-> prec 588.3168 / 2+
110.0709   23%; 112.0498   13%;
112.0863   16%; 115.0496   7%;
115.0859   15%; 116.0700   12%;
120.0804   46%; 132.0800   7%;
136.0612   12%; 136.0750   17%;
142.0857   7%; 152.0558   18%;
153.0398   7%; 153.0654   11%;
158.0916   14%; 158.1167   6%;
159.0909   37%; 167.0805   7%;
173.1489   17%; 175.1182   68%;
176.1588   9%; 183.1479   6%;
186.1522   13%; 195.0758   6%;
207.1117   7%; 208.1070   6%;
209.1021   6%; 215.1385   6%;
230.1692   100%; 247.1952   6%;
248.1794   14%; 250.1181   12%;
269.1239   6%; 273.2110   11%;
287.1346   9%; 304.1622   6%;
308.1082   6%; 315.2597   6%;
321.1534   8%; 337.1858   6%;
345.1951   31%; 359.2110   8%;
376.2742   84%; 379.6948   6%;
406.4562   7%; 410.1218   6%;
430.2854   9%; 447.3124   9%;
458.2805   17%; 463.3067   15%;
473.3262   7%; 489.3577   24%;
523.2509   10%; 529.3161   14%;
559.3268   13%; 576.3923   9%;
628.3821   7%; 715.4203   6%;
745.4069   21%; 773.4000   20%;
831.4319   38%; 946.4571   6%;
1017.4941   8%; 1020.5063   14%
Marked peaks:
| m/z | ion |
|---|---|
| 175.12 | y1+ +R |
| 304.16 | y2+ +E |
| 831.43 | y6+ |
| 345.20 | b1+ +[+229.1629]-D |
| 458.28 | b2+ +L |
| 773.40 | b4+ +EW |
| 158.09 | y1-NH3+ |
| 287.13 | y2-NH3+ |
| 430.29 | a2+ |
| 559.33 | a3+ |
| 745.41 | a4+ |
| 112.09 | Imm-R-NH3 |
| 159.09 | Imm-W |
| 230.17 | tag ion |
Best match: [+229.1629]-DLEWVER (0.95)
Molecular formula: C50[13C]4H83N12[15N]O16
Monoisotopic mass: 1174.6185 Da
Matched intensity: 40%
Cleavages seen: 5 of 6
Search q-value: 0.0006
Protein: Probable rRNA-processing protein EBP2 (EBNA1BP2, Q99848)
Taxon: Homo sapiens
Measured neutral mass: 1174.619 Da
Order not shown by the fragments: E3-W4

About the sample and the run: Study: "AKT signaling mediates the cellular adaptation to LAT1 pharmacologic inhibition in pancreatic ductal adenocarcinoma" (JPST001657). This one is from Homo sapiens. Peptides were produced with trypsin as the protease. The experiment used Q Exactive as its mass spectrometer.